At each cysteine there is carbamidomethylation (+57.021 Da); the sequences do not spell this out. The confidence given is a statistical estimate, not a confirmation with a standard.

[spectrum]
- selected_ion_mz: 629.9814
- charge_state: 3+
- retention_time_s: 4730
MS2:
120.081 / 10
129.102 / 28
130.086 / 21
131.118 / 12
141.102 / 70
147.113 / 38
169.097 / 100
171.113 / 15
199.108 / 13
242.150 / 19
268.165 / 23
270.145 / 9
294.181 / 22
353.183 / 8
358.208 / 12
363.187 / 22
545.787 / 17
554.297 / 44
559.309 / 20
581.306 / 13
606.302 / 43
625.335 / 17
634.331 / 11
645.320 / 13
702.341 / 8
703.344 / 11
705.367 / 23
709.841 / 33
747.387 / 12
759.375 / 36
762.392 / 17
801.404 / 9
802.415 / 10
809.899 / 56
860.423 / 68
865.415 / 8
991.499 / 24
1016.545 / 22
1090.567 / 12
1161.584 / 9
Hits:
* APTTVEDRVGDSTPVSEK	confident
PTMs: none
Precursor error: +0.1 ppm
Matched intensity: 65%
Backbone bonds with an ion: 10 of 17
Protein match: Golgi reassembly-stacking protein 2 (GORASP2, Q9H8Y8)
Position in protein: 421-438
Residues whose order the peaks leave open: D7-D11, S12-T13, P14-V15, S16-E17
Assigned peaks: y1 (147.113); y3 (363.187); y5 (559.309); y7 (747.387); y12^2+ (645.320); y13^2+ (709.841); y14^2+ (759.375); y15^2+ (809.899); y16^2+ (860.423); y17^3+ (606.302); b2 (169.097); b3 (270.145); y1-18 (129.102); y1-17 (130.086); b4-18 (353.183); a2 (141.102); a3 (242.150); internal PT-28 (171.113); internal PT (199.108)

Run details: The sample was obtained from Homo sapiens. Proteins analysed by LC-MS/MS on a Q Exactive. Recorded for this sample: method: Q Exactive, LC-MS/MS. Proteolytic enzyme: trypsin. Fragmented using HCD.